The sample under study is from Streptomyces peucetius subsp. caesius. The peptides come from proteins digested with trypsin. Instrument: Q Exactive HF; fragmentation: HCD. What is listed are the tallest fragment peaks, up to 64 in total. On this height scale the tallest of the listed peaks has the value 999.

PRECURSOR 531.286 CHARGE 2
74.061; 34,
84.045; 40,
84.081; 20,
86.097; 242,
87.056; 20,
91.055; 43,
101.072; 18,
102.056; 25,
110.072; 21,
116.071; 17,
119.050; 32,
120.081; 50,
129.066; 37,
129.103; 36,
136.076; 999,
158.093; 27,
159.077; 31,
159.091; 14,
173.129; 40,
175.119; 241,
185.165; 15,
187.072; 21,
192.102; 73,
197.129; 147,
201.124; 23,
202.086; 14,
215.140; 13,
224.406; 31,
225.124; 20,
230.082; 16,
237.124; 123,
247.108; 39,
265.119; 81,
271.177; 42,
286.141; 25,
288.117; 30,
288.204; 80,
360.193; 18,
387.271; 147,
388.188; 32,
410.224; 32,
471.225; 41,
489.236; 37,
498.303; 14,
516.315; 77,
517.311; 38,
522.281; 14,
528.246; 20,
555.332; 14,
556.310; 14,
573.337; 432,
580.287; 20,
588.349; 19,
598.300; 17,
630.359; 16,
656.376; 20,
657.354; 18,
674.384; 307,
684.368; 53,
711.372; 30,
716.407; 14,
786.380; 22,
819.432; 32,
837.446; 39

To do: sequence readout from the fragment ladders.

The precursor has m/z 531.286 and charge 2+, which gives a neutral mass of 1060.557 Da.

y ions, from the C-terminus, starting at water plus a proton (19.018):
y1 175.119: +156.101 = R
y2 288.204: +113.085 = L/I
y3 387.271: +99.067 = V
y4 516.315: +129.044 = E
y5 573.337: +57.022 = G
y6 674.384: +101.047 = T
y7 837.446: +163.062 = Y
Gap from the last y ion to MH+: 224.12 = a stretch that the mass alone does not identify

b ladder, starting at 1.007 for a proton, read from the N-terminus:
b? 225.124: +224.117 = a stretch that the mass alone does not identify
b? 388.188: +163.064 = Y
b? 489.236: +101.048 = T

From these steps alone: [224.117]YTGEVLR. I and L are not distinguished.

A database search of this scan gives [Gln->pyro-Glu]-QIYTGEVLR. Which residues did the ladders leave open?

[Gln->pyro-Glu]-QI weighs 224.116, for the gap of 224.117.
Its calculated mass is 1060.555 Da, and the precursor gives 1060.557.

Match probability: 0.99
Assigned peaks:
ion	m/z
Y immonium	136.08
y5	573.34
y6	674.38
L/I immonium	86.10
y1	175.12
a2	197.13
y3	387.27
int. YT-28	237.12
int. YT	265.12
y2	288.20
y4	516.32
y2-17	271.18
b4-18	471.23
a1	84.05
int. YT-18	247.11
y7	837.45
b4	489.24
T immonium	74.06
b3	388.19
y7-18	819.43
y7-18^2	410.22
int. TG	159.08
int. TGE	288.12
y1-17	158.09
int. GEV	286.14
E immonium	102.06
int. GE	187.07
b5-18	528.25
b2	225.12
y6-18	656.38
Q immonium	101.07
a3	360.19
y6-17	657.35
y4-18	498.30
p-18^2	522.28
y5-17	556.31